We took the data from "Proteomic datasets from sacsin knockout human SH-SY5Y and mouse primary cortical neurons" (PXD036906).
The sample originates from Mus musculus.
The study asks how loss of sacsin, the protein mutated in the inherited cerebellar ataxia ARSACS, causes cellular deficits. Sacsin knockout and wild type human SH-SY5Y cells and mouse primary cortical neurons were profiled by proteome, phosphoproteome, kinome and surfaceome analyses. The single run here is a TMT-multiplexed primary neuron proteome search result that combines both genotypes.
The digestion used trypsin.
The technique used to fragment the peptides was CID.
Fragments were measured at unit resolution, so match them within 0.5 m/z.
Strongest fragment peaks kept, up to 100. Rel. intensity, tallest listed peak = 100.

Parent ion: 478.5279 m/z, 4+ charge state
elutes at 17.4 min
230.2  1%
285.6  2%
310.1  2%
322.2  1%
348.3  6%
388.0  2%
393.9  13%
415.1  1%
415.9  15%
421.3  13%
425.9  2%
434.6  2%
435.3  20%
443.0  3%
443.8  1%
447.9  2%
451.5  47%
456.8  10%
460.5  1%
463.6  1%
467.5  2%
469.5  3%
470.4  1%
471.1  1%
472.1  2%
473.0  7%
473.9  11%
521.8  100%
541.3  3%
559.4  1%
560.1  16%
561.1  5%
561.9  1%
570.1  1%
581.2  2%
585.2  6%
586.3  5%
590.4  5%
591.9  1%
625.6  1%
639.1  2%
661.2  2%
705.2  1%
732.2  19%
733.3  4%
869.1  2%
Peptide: [TMT6plex]-SQDTAHPDK[TMT6plex]PK[TMT6plex], 99%
Mods: a TMT 6/10/11-plex tag on the N-terminus, a TMT 6/10/11-plex tag on K9 and a TMT 6/10/11-plex tag on K11 | Molecular formula: C75[13C]12H142N19[15N]3O25 | Theoretical neutral mass: 1910.0830 Da | Precursor error: -0.3 ppm | Protein match: Nonsense-mediated mRNA decay factor SMG8 (Smg8, Q8VE18) | Protein positions: 282-292 | Taxon: Mus musculus | Neutral mass: 1910.082 Da | Stretches of unproven order: S1-D3, T4-A5, P7-D8, K9-K11
What each peak is:
521.8: y5^2
451.5: y8^3
435.3: b6^2
732.2: b5
560.1: b3
415.9: y3^2
393.9: y6^3
473.9: precursor-H2O^4
348.3: y5^3
590.4: y6^2
561.1: b3 13C
733.3: b5 13C
541.3: b8^2